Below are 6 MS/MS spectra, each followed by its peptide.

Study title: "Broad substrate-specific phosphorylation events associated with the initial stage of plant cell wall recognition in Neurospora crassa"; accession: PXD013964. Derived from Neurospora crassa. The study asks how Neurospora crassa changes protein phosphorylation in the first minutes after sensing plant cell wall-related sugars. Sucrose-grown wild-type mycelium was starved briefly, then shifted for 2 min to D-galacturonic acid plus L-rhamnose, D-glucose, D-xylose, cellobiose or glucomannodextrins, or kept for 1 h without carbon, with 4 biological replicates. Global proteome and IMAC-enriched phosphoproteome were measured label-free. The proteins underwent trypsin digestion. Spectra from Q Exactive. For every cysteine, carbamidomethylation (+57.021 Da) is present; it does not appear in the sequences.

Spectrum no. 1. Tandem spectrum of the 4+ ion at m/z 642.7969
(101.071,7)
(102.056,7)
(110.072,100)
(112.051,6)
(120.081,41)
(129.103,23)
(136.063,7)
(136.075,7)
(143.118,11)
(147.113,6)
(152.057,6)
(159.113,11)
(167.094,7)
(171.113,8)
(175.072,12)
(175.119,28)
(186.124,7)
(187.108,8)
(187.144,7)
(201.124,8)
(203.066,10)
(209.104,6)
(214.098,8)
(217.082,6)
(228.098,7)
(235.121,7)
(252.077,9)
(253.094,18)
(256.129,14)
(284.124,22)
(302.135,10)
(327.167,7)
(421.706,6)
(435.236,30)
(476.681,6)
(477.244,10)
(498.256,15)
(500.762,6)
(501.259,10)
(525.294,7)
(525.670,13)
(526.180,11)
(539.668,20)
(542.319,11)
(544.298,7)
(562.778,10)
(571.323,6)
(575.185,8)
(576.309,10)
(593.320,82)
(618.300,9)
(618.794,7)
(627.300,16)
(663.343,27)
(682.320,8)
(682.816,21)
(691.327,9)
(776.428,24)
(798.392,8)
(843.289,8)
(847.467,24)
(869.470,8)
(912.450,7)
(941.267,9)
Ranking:
1. DSVASSVLDTLQEEGS[Phospho]PTEPNRR isolated at M+1	0.95
Measured neutral mass: 2567.158 Da (M+1 peak)
Peak assignments:
(101.071,7) [imm. Q]
(102.056,7) [imm. E]
(110.072,100) [unknown]
(112.051,6) [unknown]
(120.081,41) [unknown]
(129.103,23) [unknown]
(136.063,7) [unknown]
(136.075,7) [unknown]
(143.118,11) [unknown]
(147.113,6) [unknown]
(152.057,6) [unknown]
(159.113,11) [unknown]
(167.094,7) [unknown]
(171.113,8) [unknown]
(175.072,12) [a2]
(175.119,28) [y1]
(186.124,7) [unknown]
(187.108,8) [unknown]
(187.144,7) [unknown]
(201.124,8) [unknown]
(203.066,10) [b2]
(209.104,6) [unknown]
(214.098,8) [unknown]
(217.082,6) [unknown]
(228.098,7) [unknown]
(235.121,7) [unknown]
(252.077,9) [unknown]
(253.094,18) [unknown]
(256.129,14) [unknown]
(284.124,22) [b3-H2O]
(302.135,10) [b3]
(327.167,7) [unknown]
(421.706,6) [unknown]
(435.236,30) [y7^2]
(476.681,6) [unknown]
(477.244,10) [unknown]
(498.256,15) [y9-H3PO4^2]
(500.762,6) [unknown]
(501.259,10) [unknown]
(525.294,7) [y4-NH3]
(525.670,13) [unknown]
(526.180,11) [unknown]
(539.668,20) [unknown]
(542.319,11) [y4]
(544.298,7) [unknown]
(562.778,10) [y10-H3PO4^2]
(571.323,6) [unknown]
(575.185,8) [unknown]
(576.309,10) [unknown]
(593.320,82) [unknown]
(618.300,9) [unknown]
(618.794,7) [unknown]
(627.300,16) [y11-H3PO4^2]
(663.343,27) [unknown]
(682.320,8) [unknown]
(682.816,21) [unknown]
(691.327,9) [y12-H3PO4^2]
(776.428,24) [unknown]
(798.392,8) [y14-H3PO4^2]
(843.289,8) [unknown]
(847.467,24) [unknown]
(869.470,8) [y7]
(912.450,7) [y16-H3PO4^2]
(941.267,9) [unknown]

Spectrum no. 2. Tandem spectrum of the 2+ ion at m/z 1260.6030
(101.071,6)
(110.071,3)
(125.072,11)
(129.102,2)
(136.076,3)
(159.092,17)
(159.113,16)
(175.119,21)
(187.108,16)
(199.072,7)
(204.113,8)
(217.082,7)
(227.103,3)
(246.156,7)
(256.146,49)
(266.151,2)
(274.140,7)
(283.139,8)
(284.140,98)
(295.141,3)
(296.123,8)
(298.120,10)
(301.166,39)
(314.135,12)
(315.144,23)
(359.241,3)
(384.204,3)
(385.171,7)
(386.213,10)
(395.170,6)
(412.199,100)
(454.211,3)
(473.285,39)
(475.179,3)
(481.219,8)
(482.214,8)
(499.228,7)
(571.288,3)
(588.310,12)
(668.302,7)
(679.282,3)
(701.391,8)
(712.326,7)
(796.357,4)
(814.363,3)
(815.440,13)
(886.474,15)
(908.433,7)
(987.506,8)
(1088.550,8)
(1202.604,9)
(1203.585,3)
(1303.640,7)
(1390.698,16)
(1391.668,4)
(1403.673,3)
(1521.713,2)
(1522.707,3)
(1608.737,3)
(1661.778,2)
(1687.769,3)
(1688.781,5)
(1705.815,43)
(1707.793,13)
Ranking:
1. SVSEPWQPSMSTNTTANLDNIAR isolated at M+1	0.99
Measured neutral mass: 2519.191 Da (M+1 peak)
Peak assignments:
(101.071,6) [imm. Q]
(110.071,3) [unknown]
(125.072,11) [unknown]
(129.102,2) [unknown]
(136.076,3) [unknown]
(159.092,17) [imm. W]
(159.113,16) [a2]
(175.119,21) [y1]
(187.108,16) [b2]
(199.072,7) [unknown]
(204.113,8) [unknown]
(217.082,7) [unknown]
(227.103,3) [unknown]
(246.156,7) [y2]
(256.146,49) [unknown]
(266.151,2) [unknown]
(274.140,7) [b3]
(283.139,8) [unknown]
(284.140,98) [unknown]
(295.141,3) [unknown]
(296.123,8) [int. SEP-H2O]
(298.120,10) [unknown]
(301.166,39) [unknown]
(314.135,12) [int. SEP]
(315.144,23) [unknown]
(359.241,3) [y3]
(384.204,3) [unknown]
(385.171,7) [b4-H2O]
(386.213,10) [unknown]
(395.170,6) [unknown]
(412.199,100) [int. PWQ]
(454.211,3) [unknown]
(473.285,39) [y4]
(475.179,3) [unknown]
(481.219,8) [unknown]
(482.214,8) [unknown]
(499.228,7) [int. WQPS]
(571.288,3) [y5-NH3]
(588.310,12) [y5]
(668.302,7) [b6-H2O]
(679.282,3) [unknown]
(701.391,8) [y6]
(712.326,7) [unknown]
(796.357,4) [b7-H2O]
(814.363,3) [b7]
(815.440,13) [y7]
(886.474,15) [y8]
(908.433,7) [y17-H2O^2]
(987.506,8) [y9]
(1088.550,8) [y10]
(1202.604,9) [y11]
(1203.585,3) [unknown]
(1303.640,7) [y12]
(1390.698,16) [y13]
(1391.668,4) [unknown]
(1403.673,3) [unknown]
(1521.713,2) [y14]
(1522.707,3) [y14+i]
(1608.737,3) [y15]
(1661.778,2) [unknown]
(1687.769,3) [unknown]
(1688.781,5) [y16-NH3]
(1705.815,43) [y16]
(1707.793,13) [unknown]

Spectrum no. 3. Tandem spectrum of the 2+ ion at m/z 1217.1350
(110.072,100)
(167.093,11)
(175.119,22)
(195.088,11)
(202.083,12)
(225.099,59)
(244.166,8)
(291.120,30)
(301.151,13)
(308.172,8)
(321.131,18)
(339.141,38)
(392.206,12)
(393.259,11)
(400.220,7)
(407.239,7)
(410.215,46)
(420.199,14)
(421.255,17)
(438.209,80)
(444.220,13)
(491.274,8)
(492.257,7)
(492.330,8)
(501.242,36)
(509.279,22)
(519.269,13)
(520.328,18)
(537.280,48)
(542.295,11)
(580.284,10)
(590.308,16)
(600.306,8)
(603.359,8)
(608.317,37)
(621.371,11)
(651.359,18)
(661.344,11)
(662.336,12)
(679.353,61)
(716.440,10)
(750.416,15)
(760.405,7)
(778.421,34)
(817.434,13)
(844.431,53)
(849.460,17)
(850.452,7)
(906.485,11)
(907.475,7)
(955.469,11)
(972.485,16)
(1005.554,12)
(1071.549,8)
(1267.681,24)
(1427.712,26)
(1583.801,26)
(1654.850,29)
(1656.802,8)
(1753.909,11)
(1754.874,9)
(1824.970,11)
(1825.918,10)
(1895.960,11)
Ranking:
1. HSNVVAAVAGVCPVVQPFVGPGDR isolated at M+1	0.99
Measured neutral mass: 2432.255 Da (M+1 peak)
Peak assignments:
(110.072,100) [imm. H]
(167.093,11) [unknown]
(175.119,22) [y1]
(195.088,11) [unknown]
(202.083,12) [int. SN]
(225.099,59) [b2]
(244.166,8) [unknown]
(291.120,30) [unknown]
(301.151,13) [int. SNV]
(308.172,8) [unknown]
(321.131,18) [b3-H2O]
(339.141,38) [b3]
(392.206,12) [unknown]
(393.259,11) [unknown]
(400.220,7) [int. SNVV]
(407.239,7) [unknown]
(410.215,46) [a4]
(420.199,14) [b4-H2O]
(421.255,17) [unknown]
(438.209,80) [b4]
(444.220,13) [y4]
(491.274,8) [unknown]
(492.257,7) [unknown]
(492.330,8) [unknown]
(501.242,36) [y5]
(509.279,22) [unknown]
(519.269,13) [b5-H2O]
(520.328,18) [unknown]
(537.280,48) [b5]
(542.295,11) [unknown]
(580.284,10) [unknown]
(590.308,16) [b6-H2O]
(600.306,8) [y6]
(603.359,8) [unknown]
(608.317,37) [b6]
(621.371,11) [unknown]
(651.359,18) [a7]
(661.344,11) [b7-H2O]
(662.336,12) [unknown]
(679.353,61) [b7]
(716.440,10) [unknown]
(750.416,15) [unknown]
(760.405,7) [b8-H2O]
(778.421,34) [b8]
(817.434,13) [unknown]
(844.431,53) [y8]
(849.460,17) [b9]
(850.452,7) [unknown]
(906.485,11) [b10]
(907.475,7) [unknown]
(955.469,11) [y9-NH3]
(972.485,16) [y9]
(1005.554,12) [b11]
(1071.549,8) [y10]
(1267.681,24) [y12]
(1427.712,26) [y13]
(1583.801,26) [y15]
(1654.850,29) [y16]
(1656.802,8) [unknown]
(1753.909,11) [y17]
(1754.874,9) [unknown]
(1824.970,11) [unknown]
(1825.918,10) [unknown]
(1895.960,11) [y19]

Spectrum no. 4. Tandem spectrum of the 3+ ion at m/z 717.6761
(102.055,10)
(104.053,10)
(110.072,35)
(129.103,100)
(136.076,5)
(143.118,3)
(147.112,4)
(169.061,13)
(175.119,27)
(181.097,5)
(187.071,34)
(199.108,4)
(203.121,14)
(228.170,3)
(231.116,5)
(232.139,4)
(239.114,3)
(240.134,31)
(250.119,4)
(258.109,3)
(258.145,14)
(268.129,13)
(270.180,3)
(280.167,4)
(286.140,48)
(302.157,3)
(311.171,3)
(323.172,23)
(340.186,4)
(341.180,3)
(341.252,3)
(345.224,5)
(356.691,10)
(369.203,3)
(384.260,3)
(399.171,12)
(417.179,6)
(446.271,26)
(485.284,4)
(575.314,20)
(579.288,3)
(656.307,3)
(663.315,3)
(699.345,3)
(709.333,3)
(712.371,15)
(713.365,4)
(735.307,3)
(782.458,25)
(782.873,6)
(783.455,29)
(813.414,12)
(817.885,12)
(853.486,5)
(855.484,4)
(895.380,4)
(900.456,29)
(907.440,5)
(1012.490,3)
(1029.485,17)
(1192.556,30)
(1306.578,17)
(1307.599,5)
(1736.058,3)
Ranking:
1. EGVMVAEKNYESTHETGIR isolated at M+1	0.90
2. EGVMVAEKN[Deamidated]YESTHETGIR	0.05
Measured neutral mass: 2150.006 Da (M+1 peak)
Peak assignments under the best match:
(102.055,10) [a1]
(104.053,10) [imm. M]
(110.072,35) [imm. H]
(129.103,100) [unknown]
(136.076,5) [imm. Y]
(143.118,3) [unknown]
(147.112,4) [unknown]
(169.061,13) [b2-H2O]
(175.119,27) [y1]
(181.097,5) [unknown]
(187.071,34) [b2]
(199.108,4) [unknown]
(203.121,14) [int. VM-CO]
(228.170,3) [unknown]
(231.116,5) [int. VM]
(232.139,4) [unknown]
(239.114,3) [int. TH]
(240.134,31) [unknown]
(250.119,4) [unknown]
(258.109,3) [unknown]
(258.145,14) [a3]
(268.129,13) [b3-H2O]
(270.180,3) [unknown]
(280.167,4) [unknown]
(286.140,48) [b3]
(302.157,3) [unknown]
(311.171,3) [unknown]
(323.172,23) [unknown]
(340.186,4) [unknown]
(341.180,3) [unknown]
(341.252,3) [unknown]
(345.224,5) [y3]
(356.691,10) [y6^2]
(369.203,3) [unknown]
(384.260,3) [unknown]
(399.171,12) [b4-H2O]
(417.179,6) [b4]
(446.271,26) [y4]
(485.284,4) [unknown]
(575.314,20) [y5]
(579.288,3) [unknown]
(656.307,3) [unknown]
(663.315,3) [unknown]
(699.345,3) [unknown]
(709.333,3) [y12-NH3^2]
(712.371,15) [y6]
(713.365,4) [unknown]
(735.307,3) [unknown]
(782.458,25) [unknown]
(782.873,6) [unknown]
(783.455,29) [unknown]
(813.414,12) [y7]
(817.885,12) [y14^2]
(853.486,5) [unknown]
(855.484,4) [unknown]
(895.380,4) [unknown]
(900.456,29) [y8]
(907.440,5) [unknown]
(1012.490,3) [unknown]
(1029.485,17) [y9]
(1192.556,30) [y10]
(1306.578,17) [y11]
(1307.599,5) [unknown]
(1736.058,3) [unknown]

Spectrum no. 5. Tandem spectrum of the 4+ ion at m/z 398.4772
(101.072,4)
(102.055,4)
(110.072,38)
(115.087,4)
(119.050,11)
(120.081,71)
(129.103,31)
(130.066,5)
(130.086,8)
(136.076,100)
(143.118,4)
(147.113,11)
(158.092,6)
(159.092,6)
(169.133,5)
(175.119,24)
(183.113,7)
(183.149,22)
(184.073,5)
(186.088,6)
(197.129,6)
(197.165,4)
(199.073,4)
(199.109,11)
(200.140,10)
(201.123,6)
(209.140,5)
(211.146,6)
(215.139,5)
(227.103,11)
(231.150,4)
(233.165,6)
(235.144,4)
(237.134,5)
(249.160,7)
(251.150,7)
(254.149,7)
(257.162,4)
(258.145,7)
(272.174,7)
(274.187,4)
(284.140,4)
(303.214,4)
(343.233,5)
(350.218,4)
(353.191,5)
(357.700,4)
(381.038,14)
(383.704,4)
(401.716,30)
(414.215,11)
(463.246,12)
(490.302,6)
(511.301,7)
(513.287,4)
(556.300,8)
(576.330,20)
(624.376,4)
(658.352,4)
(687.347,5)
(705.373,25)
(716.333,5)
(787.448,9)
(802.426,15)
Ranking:
1. KTIFANLPEICKR isolated at M+1	0.98
Measured neutral mass: 1589.880 Da (M+1 peak)
Peak assignments:
(101.072,4) [unknown]
(102.055,4) [imm. E]
(110.072,38) [unknown]
(115.087,4) [unknown]
(119.050,11) [unknown]
(120.081,71) [imm. F]
(129.103,31) [unknown]
(130.066,5) [unknown]
(130.086,8) [unknown]
(136.076,100) [unknown]
(143.118,4) [unknown]
(147.113,11) [unknown]
(158.092,6) [y1-NH3]
(159.092,6) [unknown]
(169.133,5) [unknown]
(175.119,24) [y1]
(183.113,7) [unknown]
(183.149,22) [unknown]
(184.073,5) [unknown]
(186.088,6) [unknown]
(197.129,6) [unknown]
(197.165,4) [unknown]
(199.073,4) [unknown]
(199.109,11) [unknown]
(200.140,10) [unknown]
(201.123,6) [unknown]
(209.140,5) [unknown]
(211.146,6) [unknown]
(215.139,5) [unknown]
(227.103,11) [unknown]
(231.150,4) [unknown]
(233.165,6) [unknown]
(235.144,4) [unknown]
(237.134,5) [unknown]
(249.160,7) [unknown]
(251.150,7) [unknown]
(254.149,7) [unknown]
(257.162,4) [unknown]
(258.145,7) [unknown]
(272.174,7) [unknown]
(274.187,4) [unknown]
(284.140,4) [unknown]
(303.214,4) [y2]
(343.233,5) [b3]
(350.218,4) [unknown]
(353.191,5) [y5^2]
(357.700,4) [unknown]
(381.038,14) [unknown]
(383.704,4) [unknown]
(401.716,30) [y6^2]
(414.215,11) [unknown]
(463.246,12) [y3]
(490.302,6) [b4]
(511.301,7) [unknown]
(513.287,4) [unknown]
(556.300,8) [unknown]
(576.330,20) [y4]
(624.376,4) [unknown]
(658.352,4) [b6-NH3]
(687.347,5) [unknown]
(705.373,25) [y5]
(716.333,5) [unknown]
(787.448,9) [unknown]
(802.426,15) [y6]

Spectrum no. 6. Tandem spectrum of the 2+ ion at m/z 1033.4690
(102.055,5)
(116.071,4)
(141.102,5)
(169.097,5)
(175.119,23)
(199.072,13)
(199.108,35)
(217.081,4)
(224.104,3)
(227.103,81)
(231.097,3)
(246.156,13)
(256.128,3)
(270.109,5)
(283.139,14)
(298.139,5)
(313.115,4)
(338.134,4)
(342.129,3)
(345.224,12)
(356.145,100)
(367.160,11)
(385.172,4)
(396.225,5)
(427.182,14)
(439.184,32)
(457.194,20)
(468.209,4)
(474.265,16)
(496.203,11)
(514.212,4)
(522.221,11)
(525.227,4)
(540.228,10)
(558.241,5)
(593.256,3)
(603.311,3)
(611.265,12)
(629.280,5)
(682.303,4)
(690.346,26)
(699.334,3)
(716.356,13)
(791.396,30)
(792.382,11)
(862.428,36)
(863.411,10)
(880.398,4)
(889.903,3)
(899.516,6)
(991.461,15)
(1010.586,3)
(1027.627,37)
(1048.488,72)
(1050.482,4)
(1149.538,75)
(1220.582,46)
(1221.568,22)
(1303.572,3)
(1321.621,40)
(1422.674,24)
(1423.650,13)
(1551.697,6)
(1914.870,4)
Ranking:
1. ESAPEETTATGEATSEEVAR isolated at M+1	0.99
Measured neutral mass: 2064.923 Da (M+1 peak)
Peak assignments:
(102.055,5) [a1]
(116.071,4) [unknown]
(141.102,5) [int. AP-CO]
(169.097,5) [int. AP]
(175.119,23) [y1]
(199.072,13) [b2-H2O]
(199.108,35) [int. PE-CO]
(217.081,4) [b2]
(224.104,3) [unknown]
(227.103,81) [int. PE]
(231.097,3) [int. ET]
(246.156,13) [y2]
(256.128,3) [int. SAP]
(270.109,5) [b3-H2O]
(283.139,14) [unknown]
(298.139,5) [int. APE]
(313.115,4) [unknown]
(338.134,4) [int. PEE-H2O]
(342.129,3) [unknown]
(345.224,12) [y3]
(356.145,100) [int. PEE]
(367.160,11) [b4-H2O]
(385.172,4) [b4]
(396.225,5) [unknown]
(427.182,14) [int. APEE]
(439.184,32) [unknown]
(457.194,20) [int. PEET]
(468.209,4) [unknown]
(474.265,16) [y4]
(496.203,11) [b5-H2O]
(514.212,4) [b5]
(522.221,11) [unknown]
(525.227,4) [unknown]
(540.228,10) [unknown]
(558.241,5) [int. PEETT]
(593.256,3) [unknown]
(603.311,3) [y5]
(611.265,12) [unknown]
(629.280,5) [int. PEETTA]
(682.303,4) [unknown]
(690.346,26) [y6]
(699.334,3) [unknown]
(716.356,13) [unknown]
(791.396,30) [y7]
(792.382,11) [unknown]
(862.428,36) [y8]
(863.411,10) [unknown]
(880.398,4) [y17-H2O^2]
(889.903,3) [unknown]
(899.516,6) [unknown]
(991.461,15) [y9]
(1010.586,3) [unknown]
(1027.627,37) [unknown]
(1048.488,72) [y10]
(1050.482,4) [unknown]
(1149.538,75) [y11]
(1220.582,46) [y12]
(1221.568,22) [unknown]
(1303.572,3) [unknown]
(1321.621,40) [y13]
(1422.674,24) [y14]
(1423.650,13) [unknown]
(1551.697,6) [y15]
(1914.870,4) [unknown]